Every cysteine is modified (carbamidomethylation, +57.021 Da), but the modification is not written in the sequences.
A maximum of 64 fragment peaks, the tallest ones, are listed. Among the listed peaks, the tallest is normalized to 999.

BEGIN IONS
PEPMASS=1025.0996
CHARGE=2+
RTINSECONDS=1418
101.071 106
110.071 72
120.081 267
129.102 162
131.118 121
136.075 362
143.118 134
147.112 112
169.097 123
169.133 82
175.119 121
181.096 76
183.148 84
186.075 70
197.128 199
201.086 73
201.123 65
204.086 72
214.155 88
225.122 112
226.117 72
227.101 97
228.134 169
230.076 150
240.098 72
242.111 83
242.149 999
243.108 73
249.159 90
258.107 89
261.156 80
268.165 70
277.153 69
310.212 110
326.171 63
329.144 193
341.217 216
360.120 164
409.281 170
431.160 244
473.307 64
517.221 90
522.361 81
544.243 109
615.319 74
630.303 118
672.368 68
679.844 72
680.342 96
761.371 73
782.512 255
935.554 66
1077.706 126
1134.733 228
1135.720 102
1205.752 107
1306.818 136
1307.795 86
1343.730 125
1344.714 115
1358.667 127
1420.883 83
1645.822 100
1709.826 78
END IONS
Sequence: TSAEQILTAGPVVPVIVINK
Certainty: 0.99
Close rivals: none in contention
Modified residues: none; Formula: C93H161N23O28; Precursor error: -1.7 ppm; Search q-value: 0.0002; Stretches of unproven order: T1-Q5, P11-V13, P14-I16, V17-I18
Marked peaks:
m/z 147.11: y1
m/z 261.16: y2
m/z 473.31: y4
m/z 782.51: y7
m/z 1077.71: y10
m/z 1134.73: y11
m/z 1205.75: y12
m/z 1306.82: y13
m/z 517.22: b5
m/z 630.30: b6
m/z 129.10: y1-H2O
m/z 242.11: b3-H2O
m/z 101.07: Q immonium

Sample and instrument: The peptides result from digestion with trypsin. Acquisition details: instrument Q Exactive HF, fragmentation HCD.